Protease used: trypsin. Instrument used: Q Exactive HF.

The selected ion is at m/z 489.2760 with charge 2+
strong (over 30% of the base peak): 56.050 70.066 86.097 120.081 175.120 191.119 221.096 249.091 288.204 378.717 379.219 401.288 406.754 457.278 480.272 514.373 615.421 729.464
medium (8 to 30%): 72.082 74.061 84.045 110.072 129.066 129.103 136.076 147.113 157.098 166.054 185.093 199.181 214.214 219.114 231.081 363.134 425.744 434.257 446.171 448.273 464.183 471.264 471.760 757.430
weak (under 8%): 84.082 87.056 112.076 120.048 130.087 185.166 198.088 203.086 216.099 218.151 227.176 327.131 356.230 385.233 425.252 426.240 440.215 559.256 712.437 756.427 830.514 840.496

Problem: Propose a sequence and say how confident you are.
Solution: M[Oxidation]TNTIIIR - confident, 99%

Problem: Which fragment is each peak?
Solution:
175.120 y1
288.204 y2
401.288 y3
514.373 y4
615.421 y5
729.464 y6
830.514 y7
249.091 b2
363.134 b3
464.183 b4
712.437 y6-NH3
356.230 y6-H2O++
406.754 y7-H2O++
185.093 b2-CH4SO
231.081 b2-H2O
446.171 b4-H2O
559.256 b5-H2O
120.048 a1
221.096 a2
457.278 precursor-CH4SO++
480.272 precursor-H2O++
198.088 TN-H2O internal
199.181 II-CO internal
216.099 TN internal
227.176 II internal
74.061 imm. T
86.097 imm. L/I
87.056 imm. N